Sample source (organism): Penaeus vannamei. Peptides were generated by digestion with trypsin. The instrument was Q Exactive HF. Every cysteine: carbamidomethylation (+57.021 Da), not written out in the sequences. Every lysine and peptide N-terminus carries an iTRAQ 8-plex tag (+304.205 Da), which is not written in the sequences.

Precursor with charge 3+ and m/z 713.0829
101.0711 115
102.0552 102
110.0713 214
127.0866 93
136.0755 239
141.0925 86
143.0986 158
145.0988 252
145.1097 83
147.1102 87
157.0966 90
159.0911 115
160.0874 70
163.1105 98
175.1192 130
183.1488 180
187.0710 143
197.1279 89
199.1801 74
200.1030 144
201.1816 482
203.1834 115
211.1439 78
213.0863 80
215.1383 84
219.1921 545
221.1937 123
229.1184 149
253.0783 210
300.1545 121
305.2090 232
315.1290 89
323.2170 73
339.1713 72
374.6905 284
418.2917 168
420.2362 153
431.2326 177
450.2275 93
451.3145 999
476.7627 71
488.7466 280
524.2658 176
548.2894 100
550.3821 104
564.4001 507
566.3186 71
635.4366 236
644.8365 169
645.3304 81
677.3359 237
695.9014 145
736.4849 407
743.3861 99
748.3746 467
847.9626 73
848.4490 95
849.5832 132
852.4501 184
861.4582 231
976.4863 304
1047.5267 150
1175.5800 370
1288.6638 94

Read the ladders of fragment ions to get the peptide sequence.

The precursor ion at m/z 713.0829 carries charge 3+, so its neutral mass is 2136.227 Da.

From the C-terminus, the y series, with water plus one proton (19.018) as its origin:
y1 451.3145: +432.2967 = K(+304.21)
y2 564.4001: +113.0856 = L/I
y3 635.4366: +71.0365 = A
y4 736.4849: +101.0483 = T
Interval from the last y ion to the full peptide (MH+): 1400.75 = a stretch of undetermined residues

b ions in order from the N-terminus, measured from a proton (1.007):
b1 420.2362: +419.2289 = D with the terminal +304.21
b3 677.3359: +257.0997 = a mass that would fit A + W, or C(+57.02) + P, or E + Q
b4 748.3746: +71.0387 = A
b5 861.4582: +113.0836 = L/I
b6 976.4863: +115.0281 = D
b7 1047.5267: +71.0404 = A
b8 1175.5800: +128.0533 = Q
b9 1288.6638: +113.0838 = L/I

b 1288.6638 plus y 736.4849 differs from the neutral mass plus two protons by 113.09 = L/I

What the steps support is D<gap 257.0997>ALDAQLLTALK; they leave the rest open. Read L as L or I.

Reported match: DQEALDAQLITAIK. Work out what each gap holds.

257.0997 = QE (calculated 257.101)
Whole peptide: calculated 2136.225 Da, measured 2136.227.

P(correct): 0.99
Peak annotations: 451.31 (y1), 564.40 (y2), 635.44 (y3), 736.48 (y4), 420.24 (b1), 677.34 (b3), 748.37 (b4), 861.46 (b5), 976.49 (b6), 1047.53 (b7), 1175.58 (b8), 1288.66 (b9), 300.15 (internal ALD), 315.13 (internal DAQ), 101.07 (immonium Q), 102.06 (immonium E), 305.21 (whole tag)